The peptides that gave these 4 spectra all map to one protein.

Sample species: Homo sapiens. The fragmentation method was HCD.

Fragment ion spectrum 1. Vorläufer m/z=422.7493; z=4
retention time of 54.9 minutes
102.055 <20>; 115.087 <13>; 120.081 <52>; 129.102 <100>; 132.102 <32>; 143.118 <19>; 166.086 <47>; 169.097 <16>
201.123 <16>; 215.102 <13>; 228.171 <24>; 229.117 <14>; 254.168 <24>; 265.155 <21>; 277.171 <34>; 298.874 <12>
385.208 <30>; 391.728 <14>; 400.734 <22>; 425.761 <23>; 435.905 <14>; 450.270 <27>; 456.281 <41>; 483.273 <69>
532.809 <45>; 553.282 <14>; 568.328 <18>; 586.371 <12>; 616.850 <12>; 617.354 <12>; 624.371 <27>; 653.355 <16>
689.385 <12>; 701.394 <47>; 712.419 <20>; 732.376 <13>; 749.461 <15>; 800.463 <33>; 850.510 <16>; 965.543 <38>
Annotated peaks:
y(1)+ 166.086
y(2)+ 265.155
y(6)+ 749.461
y(7)+ 850.510
y(7)++ 425.761
y(8)+ 965.543
y(8)++ 483.273
y(9)++ 532.809
y(10)++ 568.328
y(11)++ 616.850
b(2)+ 228.171
b(4)+ 456.281
b(5)++ 277.171
b(6)+ 624.371
b(13)++ 712.419
PA internal 169.097
VE-CO internal 201.123
VD internal 215.102
VE internal 229.117
Imm-E 102.055
Imm-F 120.081
y(11)++ isotope 617.354
Proposed sequence: VKVEPAVDTSRIKVF - 0.99

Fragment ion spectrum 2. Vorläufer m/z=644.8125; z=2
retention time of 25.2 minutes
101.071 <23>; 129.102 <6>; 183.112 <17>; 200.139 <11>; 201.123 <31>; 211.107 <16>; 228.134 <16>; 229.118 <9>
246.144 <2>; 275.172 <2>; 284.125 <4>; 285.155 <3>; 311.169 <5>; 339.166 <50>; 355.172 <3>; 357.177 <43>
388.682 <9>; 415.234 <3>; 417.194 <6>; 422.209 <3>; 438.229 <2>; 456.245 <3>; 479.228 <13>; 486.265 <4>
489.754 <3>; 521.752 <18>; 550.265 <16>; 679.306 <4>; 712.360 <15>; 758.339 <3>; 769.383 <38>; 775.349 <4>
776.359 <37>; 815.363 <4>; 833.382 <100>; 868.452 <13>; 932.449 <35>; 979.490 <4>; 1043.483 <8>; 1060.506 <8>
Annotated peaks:
y(2)+ 275.172
y(3)+ 422.209
y(4)+ 479.228
y(5)+ 550.265
y(6)+ 679.306
y(7)+ 776.359
y(7)++ 388.682
y(8)+ 833.382
y(8)++ 417.194
y(9)+ 932.449
y(10)+ 1060.506
b(2)+ 229.118
b(3)+ 357.177
b(4)+ 456.245
y(1)-H2O+ 129.102
y(5)-CH4SO+ 486.265
y(7)-CH4SO+ 712.360
y(8)-CH4SO+ 769.383
y(9)-CH4SO+ 868.452
y(10)-NH3+ 1043.483
y(10)-H2O++ 521.752
b(2)-H2O+ 211.107
b(3)-H2O+ 339.166
a(2)+ 201.123
VQ-CO internal 200.139
VQ internal 228.134
GPE internal 284.125
QVG internal 285.155
Imm-Q 101.071
Proposed sequence: EVQVGPEAGM[+15.9949]QK - 0.99

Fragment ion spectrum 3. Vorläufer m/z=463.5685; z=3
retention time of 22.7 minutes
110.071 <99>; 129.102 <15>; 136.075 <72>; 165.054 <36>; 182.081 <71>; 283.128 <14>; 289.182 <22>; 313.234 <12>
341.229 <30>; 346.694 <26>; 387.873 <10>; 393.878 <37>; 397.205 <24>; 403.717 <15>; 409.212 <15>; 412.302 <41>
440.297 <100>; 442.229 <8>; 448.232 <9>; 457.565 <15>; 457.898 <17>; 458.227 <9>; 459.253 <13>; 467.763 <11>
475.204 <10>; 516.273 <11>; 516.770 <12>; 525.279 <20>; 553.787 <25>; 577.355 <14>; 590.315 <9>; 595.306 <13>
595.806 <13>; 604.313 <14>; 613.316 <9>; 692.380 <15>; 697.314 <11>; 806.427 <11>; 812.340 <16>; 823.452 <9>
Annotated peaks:
y(1)+ 182.081
y(2)+ 283.128
y(6)+ 697.314
y(7)+ 812.340
y(8)++ 475.204
b(3)+ 341.229
b(4)+ 440.297
b(5)+ 577.355
b(5)++ 289.182
b(6)+ 692.380
b(6)++ 346.694
b(7)+ 806.427
b(7)++ 403.717
b(8)++ 467.763
b(9)++ 525.279
b(10)++ 553.787
b(11)++ 604.313
b(8)-NH3++ 459.253
b(9)-H2O++ 516.273
b(9)-NH3++ 516.770
b(11)-H2O++ 595.306
a(3)+ 313.234
a(4)+ 412.302
precursor-H2O+++ 457.565
precursor-NH3+++ 457.898
Imm-H 110.071
Imm-Y 136.075
b(11)-H2O++ isotope 595.806
Proposed sequence: RAIVHDNKDGTY - 0.99

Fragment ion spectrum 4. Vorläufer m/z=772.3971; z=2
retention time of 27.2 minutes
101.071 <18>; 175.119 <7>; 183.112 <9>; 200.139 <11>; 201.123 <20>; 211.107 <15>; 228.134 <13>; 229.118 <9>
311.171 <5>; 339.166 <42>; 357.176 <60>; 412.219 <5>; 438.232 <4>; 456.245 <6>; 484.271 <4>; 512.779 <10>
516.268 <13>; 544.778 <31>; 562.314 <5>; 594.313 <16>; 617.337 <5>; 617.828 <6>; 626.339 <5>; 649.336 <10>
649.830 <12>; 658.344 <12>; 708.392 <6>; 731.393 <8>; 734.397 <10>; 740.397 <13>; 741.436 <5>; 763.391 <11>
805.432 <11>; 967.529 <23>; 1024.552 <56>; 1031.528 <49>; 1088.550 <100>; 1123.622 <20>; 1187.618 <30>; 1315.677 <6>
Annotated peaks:
y(1)+ 175.119
y(6)+ 734.397
y(7)+ 805.432
y(9)+ 1031.528
y(9)++ 516.268
y(10)+ 1088.550
y(10)++ 544.778
y(11)+ 1187.618
y(11)++ 594.313
y(12)+ 1315.677
y(12)++ 658.344
b(2)+ 229.118
b(3)+ 357.176
b(4)+ 456.245
y(7)-CH4SO+ 741.436
y(9)-CH4SO+ 967.529
y(9)-CH4SO++ 484.271
y(10)-CH4SO+ 1024.552
y(10)-CH4SO++ 512.779
y(11)-CH4SO+ 1123.622
y(11)-CH4SO++ 562.314
y(12)-CH4SO++ 626.339
y(12)-H2O++ 649.336
y(12)-NH3++ 649.830
b(2)-H2O+ 211.107
b(3)-H2O+ 339.166
b(4)-H2O+ 438.232
a(2)+ 201.123
precursor-CH4SO++ 740.397
precursor-H2O++ 763.391
VQ-CO internal 200.139
VQ internal 228.134
Imm-Q 101.071
Proposed sequence: EVQVGPEAGM[+15.9949]QKVR - 0.99

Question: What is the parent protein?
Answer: Filamin-B (FLNB, O75369).